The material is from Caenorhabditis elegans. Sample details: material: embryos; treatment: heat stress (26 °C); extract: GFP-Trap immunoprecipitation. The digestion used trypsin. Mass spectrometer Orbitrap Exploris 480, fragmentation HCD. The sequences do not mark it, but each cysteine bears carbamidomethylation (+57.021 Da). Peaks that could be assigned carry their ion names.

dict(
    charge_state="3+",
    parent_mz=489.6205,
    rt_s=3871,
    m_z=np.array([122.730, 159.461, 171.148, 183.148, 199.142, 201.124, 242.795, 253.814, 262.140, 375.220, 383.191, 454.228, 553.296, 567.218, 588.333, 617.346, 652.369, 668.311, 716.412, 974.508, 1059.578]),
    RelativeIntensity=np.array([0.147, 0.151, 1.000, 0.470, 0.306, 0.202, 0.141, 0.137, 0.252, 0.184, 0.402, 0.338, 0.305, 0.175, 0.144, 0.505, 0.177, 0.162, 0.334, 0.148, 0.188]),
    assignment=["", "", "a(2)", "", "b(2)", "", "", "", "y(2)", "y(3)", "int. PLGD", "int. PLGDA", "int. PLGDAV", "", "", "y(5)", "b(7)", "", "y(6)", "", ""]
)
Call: VVPLGDAVVELLDK (high, 90%)
PTMs: none
Formula: C67H115N15O21
Matched intensity: 65%
Bonds covered: 6 of 13
Species: Caenorhabditis elegans